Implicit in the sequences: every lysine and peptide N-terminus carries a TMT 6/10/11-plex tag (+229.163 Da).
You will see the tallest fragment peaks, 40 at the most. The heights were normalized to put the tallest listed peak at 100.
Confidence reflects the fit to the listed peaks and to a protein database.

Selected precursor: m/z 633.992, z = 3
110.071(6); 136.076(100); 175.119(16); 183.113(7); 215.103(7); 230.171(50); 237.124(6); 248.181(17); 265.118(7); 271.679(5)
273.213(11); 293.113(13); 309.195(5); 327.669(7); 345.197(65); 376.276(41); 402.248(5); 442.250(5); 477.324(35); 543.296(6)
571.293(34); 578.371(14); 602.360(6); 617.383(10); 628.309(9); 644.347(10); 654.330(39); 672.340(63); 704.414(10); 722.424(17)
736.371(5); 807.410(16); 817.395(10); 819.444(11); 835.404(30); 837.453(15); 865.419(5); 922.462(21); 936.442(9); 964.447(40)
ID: DPETYEVDSGTTK (prob. 99%)
Formula: C76[13C]8H132N16[15N]2O31
Calculated mass: 1898.9515 Da
Matched intensity: 85%
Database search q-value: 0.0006
Protein match: DNA-directed RNA polymerase I subunit RPA43 (POLR1F, Q3B726)
Residues: 234-246
Taxon: Homo sapiens
Precursor neutral mass: 1898.954 Da
Order not shown by the fragments: S9-G10
Ions assigned: 376.28 [y1] | 477.32 [y2] | 578.37 [y3] | 722.42 [y5] | 837.45 [y6] | 345.20 [b1] | 442.25 [b2] | 571.29 [b3] | 672.34 [b4] | 835.40 [b5] | 964.45 [b6] | 617.38 [y4-H2O] | 309.20 [y4-H2O++] | 704.41 [y5-H2O] | 819.44 [y6-H2O] | 654.33 [b4-H2O] | 817.40 [b5-H2O] | 543.30 [a3] | 644.35 [a4] | 807.41 [a5] | 628.31 [prec-NH3+++] | 215.10 [internal-VD] | 237.12 [internal-TY-CO] | 265.12 [internal-TY] | 293.11 [internal-YE] | 136.08 [imm. Y] | 230.17 [tag ion]

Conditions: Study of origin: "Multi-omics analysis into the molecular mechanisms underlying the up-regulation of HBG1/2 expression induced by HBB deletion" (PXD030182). This one is from Homo sapiens. Proteins were subjected to digestion with trypsin. MS/MS on LTQ Orbitrap, fragmentation by HCD.